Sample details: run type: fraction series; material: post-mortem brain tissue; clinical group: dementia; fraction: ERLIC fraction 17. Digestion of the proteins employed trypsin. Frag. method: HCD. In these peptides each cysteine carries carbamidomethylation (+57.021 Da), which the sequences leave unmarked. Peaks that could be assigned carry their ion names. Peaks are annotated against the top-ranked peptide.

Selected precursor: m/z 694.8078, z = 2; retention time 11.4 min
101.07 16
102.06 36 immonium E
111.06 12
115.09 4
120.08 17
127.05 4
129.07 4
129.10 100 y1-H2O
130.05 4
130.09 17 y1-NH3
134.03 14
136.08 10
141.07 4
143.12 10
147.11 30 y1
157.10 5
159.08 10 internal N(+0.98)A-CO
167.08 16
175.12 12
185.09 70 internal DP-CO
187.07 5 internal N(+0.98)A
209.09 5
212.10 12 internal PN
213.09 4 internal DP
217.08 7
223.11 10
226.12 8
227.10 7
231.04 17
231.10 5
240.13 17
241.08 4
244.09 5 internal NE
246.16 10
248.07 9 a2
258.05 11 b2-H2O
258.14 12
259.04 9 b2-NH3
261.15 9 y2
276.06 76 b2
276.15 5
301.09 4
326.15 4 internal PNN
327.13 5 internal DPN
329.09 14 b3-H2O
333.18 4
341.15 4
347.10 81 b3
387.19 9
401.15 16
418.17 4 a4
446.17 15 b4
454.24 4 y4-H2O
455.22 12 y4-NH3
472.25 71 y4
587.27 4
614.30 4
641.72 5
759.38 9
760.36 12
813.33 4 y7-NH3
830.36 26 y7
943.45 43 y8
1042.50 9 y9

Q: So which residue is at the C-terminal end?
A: K = lysine.

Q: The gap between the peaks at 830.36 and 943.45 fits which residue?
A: It works out to 113.09, which fits leucine or isoleucine (L/I) (residue mass 113.08).

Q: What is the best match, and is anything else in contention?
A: CN(+0.98)AVINEDPNNK
Estimated probability: 0.99
Also possible: none found

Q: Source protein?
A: Kinesin-like protein KIF1A (KIF1A, Q12756), residues 356 to 367.

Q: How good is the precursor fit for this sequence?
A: The deviation from the calculated m/z of 694.8092 is -2.0 ppm.

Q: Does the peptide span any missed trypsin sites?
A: None were missed.